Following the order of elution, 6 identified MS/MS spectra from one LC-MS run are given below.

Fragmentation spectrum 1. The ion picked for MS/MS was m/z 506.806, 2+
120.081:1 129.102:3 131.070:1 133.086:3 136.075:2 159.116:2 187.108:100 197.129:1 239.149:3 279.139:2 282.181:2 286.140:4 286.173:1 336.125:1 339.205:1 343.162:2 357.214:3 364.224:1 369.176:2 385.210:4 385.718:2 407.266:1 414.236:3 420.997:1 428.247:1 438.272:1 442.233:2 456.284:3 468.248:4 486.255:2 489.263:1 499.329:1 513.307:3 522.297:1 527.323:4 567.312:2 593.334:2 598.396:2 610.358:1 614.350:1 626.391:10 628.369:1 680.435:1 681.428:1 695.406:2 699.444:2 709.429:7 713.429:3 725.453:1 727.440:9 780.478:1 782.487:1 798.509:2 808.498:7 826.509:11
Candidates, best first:
1. IKDAVVTVPA, probability 99%
Calculated monoisotopic mass: 1011.5964 Da; Bonds covered: 5 of 9
Annotated peaks: 187.108 = y2 | 826.509 = b8 | 626.391 = b6 | 727.440 = b7 | 709.429 = b7-H2O | 808.498 = b8-H2O | 527.323 = b5 | 286.140 = DAV internal | 385.210 = DAVV internal | 414.236 = KDAV internal | 357.214 = b3 | 699.444 = a7 | 798.509 = a8 | 598.396 = a6 | 197.129 = VP internal | 499.329 = a5 | 364.224 = b7^2+ | 339.205 = b3-H2O

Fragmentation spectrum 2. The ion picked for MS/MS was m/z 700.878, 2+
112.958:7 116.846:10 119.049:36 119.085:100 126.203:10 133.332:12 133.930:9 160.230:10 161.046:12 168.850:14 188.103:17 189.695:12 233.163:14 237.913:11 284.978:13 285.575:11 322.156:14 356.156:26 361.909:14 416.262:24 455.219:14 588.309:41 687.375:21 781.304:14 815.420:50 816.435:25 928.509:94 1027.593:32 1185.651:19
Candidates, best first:
1. NTGTVLQVGDGIAR, probability 90%
Calculated monoisotopic mass: 1399.7419 Da; Bonds covered: 6 of 13; Protein: ATP synthase subunit alpha, chloroplastic (atpA, P56757)
Annotated peaks: 928.509 = y9 | 588.309 = y6 | 1027.593 = y10 | 356.156 = b4-H2O | 416.262 = y4 | 687.375 = y7 | 1185.651 = y12 | 188.103 = a2 | 455.219 = b5-H2O

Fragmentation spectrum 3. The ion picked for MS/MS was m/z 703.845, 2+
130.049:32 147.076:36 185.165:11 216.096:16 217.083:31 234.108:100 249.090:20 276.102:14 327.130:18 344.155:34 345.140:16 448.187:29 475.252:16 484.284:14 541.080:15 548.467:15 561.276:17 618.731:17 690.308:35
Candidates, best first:
1. TM(+15.99)QALEIELQSQ, probability 99%
Calculated monoisotopic mass: 1405.6759 Da; Bonds covered: 7 of 11; Protein: Keratin, type I cytoskeletal 17 (KRT17, Q04695)
Annotated peaks: 234.108 = y2 | 147.076 = y1 | 690.308 = b6 | 344.155 = y3-H2O | 130.049 = y1-NH3 | 217.083 = y2-NH3 | 448.187 = b4 | 249.090 = b2 | 561.276 = b5 | 475.252 = y4 | 216.096 = y2-H2O | 345.140 = y3-NH3 | 276.102 = M(+15.99)Q internal

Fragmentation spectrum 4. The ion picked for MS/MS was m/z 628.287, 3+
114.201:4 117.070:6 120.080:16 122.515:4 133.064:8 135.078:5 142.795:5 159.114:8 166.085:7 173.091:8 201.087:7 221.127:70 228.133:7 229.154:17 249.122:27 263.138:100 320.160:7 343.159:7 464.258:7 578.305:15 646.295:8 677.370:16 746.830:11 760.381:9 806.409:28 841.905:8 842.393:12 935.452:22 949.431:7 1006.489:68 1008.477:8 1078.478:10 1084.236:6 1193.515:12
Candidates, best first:
1. GGLDFTKDDENVNSQPF, probability 99%
Calculated monoisotopic mass: 1881.8381 Da; Bonds covered: 8 of 16; Protein: Ribulose bisphosphate carboxylase large chain (rbcL, O03042)
Annotated peaks: 263.138 = y2 | 120.080 = imm. F | 746.830 = b14^2+ | 1078.478 = b10 | 646.295 = b12^2+ | 949.431 = b9 | 166.085 = y1 | 228.133 = b3 | 343.159 = b4

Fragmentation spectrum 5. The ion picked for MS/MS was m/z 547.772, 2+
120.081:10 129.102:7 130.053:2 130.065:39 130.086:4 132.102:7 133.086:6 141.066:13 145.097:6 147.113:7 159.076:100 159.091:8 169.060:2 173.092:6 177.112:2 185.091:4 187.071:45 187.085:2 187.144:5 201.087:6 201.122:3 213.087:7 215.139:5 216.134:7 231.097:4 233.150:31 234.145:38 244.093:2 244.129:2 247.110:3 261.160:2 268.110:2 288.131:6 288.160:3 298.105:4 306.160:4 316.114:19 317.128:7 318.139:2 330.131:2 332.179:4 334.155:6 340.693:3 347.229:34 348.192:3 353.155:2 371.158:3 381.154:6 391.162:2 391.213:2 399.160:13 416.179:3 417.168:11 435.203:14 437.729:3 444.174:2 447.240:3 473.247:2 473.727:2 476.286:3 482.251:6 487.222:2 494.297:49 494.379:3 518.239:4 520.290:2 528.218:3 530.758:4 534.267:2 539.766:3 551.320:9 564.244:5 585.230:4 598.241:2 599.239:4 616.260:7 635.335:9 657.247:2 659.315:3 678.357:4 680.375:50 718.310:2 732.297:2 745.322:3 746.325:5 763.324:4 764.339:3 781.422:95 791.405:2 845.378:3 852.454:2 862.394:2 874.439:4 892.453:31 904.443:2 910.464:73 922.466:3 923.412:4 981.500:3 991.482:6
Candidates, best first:
1. TAAENEFVTL, probability 90%
Calculated monoisotopic mass: 1093.5292 Da; Bonds covered: 6 of 9
Annotated peaks: 233.150 = y2 | 120.081 = imm. F | 616.260 = b6 | 216.134 = a3 | 132.102 = y1 | 173.092 = b2 | 145.097 = a2 | 215.139 = y2-H2O | 763.324 = b7 | 745.322 = b7-H2O | 862.394 = b8 | 598.241 = b6-H2O | 904.443 = y8-H2O | 244.129 = b3

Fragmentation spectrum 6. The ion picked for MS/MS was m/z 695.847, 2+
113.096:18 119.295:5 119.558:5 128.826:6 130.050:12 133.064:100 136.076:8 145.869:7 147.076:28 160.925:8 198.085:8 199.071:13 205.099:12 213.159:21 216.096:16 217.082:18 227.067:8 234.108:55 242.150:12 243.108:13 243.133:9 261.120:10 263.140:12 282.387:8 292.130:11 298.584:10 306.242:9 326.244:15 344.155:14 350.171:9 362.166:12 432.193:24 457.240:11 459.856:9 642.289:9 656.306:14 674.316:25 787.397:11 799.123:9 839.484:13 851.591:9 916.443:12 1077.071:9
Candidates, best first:
1. TMQALEIELQSQ, probability 99%
Calculated monoisotopic mass: 1389.6810 Da; Bonds covered: 7 of 11; Protein: Keratin, type I cytoskeletal 17 (KRT17, Q04695)
Annotated peaks: 234.108 = y2 | 147.076 = y1 | 674.316 = b6 | 432.193 = b4 | 217.082 = y2-NH3 | 216.096 = y2-H2O | 656.306 = b6-H2O | 344.155 = y3-H2O | 362.166 = y3 | 916.443 = b8 | 242.150 = LQ internal | 205.099 = a2 | 130.050 = y1-NH3 | 787.397 = b7 | 457.240 = y4-H2O | 243.133 = LE internal

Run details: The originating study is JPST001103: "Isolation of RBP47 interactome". In terms of species, the sample is from Arabidopsis thaliana. Recorded for this sample: material: leaf; extract: anti-GFP immunoprecipitate, on-bead tryptic digest. Digestion of the proteins employed trypsin. The instrument used was LTQ Orbitrap.